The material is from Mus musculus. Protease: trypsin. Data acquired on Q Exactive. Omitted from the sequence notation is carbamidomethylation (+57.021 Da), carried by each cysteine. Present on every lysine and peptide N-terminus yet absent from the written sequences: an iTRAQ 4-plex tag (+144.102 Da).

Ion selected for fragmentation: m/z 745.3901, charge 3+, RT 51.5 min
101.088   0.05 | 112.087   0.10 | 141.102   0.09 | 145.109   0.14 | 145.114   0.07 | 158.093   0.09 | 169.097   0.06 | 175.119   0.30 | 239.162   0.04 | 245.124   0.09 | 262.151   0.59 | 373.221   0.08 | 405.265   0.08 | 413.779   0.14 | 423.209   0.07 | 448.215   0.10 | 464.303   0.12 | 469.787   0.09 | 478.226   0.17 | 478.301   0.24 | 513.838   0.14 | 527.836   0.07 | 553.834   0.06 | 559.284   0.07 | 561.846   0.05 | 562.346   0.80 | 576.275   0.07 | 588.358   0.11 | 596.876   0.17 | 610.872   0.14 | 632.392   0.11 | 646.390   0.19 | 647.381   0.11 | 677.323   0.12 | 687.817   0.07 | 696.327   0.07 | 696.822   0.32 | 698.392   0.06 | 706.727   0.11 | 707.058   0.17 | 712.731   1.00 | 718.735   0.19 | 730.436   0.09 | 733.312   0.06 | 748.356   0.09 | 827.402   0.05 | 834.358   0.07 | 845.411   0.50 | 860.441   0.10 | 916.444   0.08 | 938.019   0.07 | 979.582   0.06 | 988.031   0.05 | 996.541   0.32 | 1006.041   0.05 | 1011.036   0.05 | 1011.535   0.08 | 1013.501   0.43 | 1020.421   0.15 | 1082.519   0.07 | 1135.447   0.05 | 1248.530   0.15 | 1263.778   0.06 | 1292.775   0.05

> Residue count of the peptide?
Number of residues: 18.

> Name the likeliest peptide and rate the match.
KGPVREVS(ph)PAPATQGESR (near certain, 99%)

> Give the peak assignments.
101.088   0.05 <?> | 112.087   0.10 <R-NH3 immonium> | 141.102   0.09 <internal PA-CO> | 145.109   0.14 <cleaved tag> | 145.114   0.07 <?> | 158.093   0.09 <y(1)-NH3> | 169.097   0.06 <internal PA> | 175.119   0.30 <y(1)> | 239.162   0.04 <?> | 245.124   0.09 <y(2)-NH3> | 262.151   0.59 <y(2)> | 373.221   0.08 <?> | 405.265   0.08 <b(5)-NH3^2+> | 413.779   0.14 <b(5)^2+> | 423.209   0.07 <y(8)^2+> | 448.215   0.10 <y(4)> | 464.303   0.12 <?> | 469.787   0.09 <b(6)-NH3^2+> | 478.226   0.17 <?> | 478.301   0.24 <b(6)^2+> | 513.838   0.14 <?> | 527.836   0.07 <b(7)^2+> | 553.834   0.06 <?> | 559.284   0.07 <?> | 561.846   0.05 <?> | 562.346   0.80 <b(8)-H3PO4^2+> | 576.275   0.07 <y(5)> | 588.358   0.11 <?> | 596.876   0.17 <?> | 610.872   0.14 <b(9)-H3PO4^2+> | 632.392   0.11 <?> | 646.390   0.19 <b(10)-H3PO4^2+> | 647.381   0.11 <?> | 677.323   0.12 <y(6)> | 687.817   0.07 <?> | 696.327   0.07 <?> | 696.822   0.32 <?> | 698.392   0.06 <?> | 706.727   0.11 <?> | 707.058   0.17 <?> | 712.731   1.00 <prec-H3PO4^3+> | 718.735   0.19 <?> | 730.436   0.09 <b(12)-H3PO4^2+> | 733.312   0.06 <?> | 748.356   0.09 <y(7)> | 827.402   0.05 <y(8)-H2O> | 834.358   0.07 <?> | 845.411   0.50 <y(8)> | 860.441   0.10 <y(17)-H3PO4^2+> | 916.444   0.08 <y(9)> | 938.019   0.07 <b(16)-H3PO4^2+> | 979.582   0.06 <?> | 988.031   0.05 <?> | 996.541   0.32 <?> | 1006.041   0.05 <?> | 1011.036   0.05 <?> | 1011.535   0.08 <?> | 1013.501   0.43 <y(10)> | 1020.421   0.15 <?> | 1082.519   0.07 <y(11)-H3PO4> | 1135.447   0.05 <?> | 1248.530   0.15 <?> | 1263.778   0.06 <?> | 1292.775   0.05 <?>

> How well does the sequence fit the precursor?
The theoretical m/z is 745.3893, which gives an error of +1.1 ppm.

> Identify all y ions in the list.
y1, y2, y4, y5, y6, y7, y8, y9 and y10.

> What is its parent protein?
PHD and RING finger domain-containing protein 1 (Phrf1, A6H619), residues 1194 to 1211.

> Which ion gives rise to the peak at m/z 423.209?
The peak at m/z 423.209 belongs to y(8)^2+, i.e. the last 8 residues (PATQGESR), charge 2+.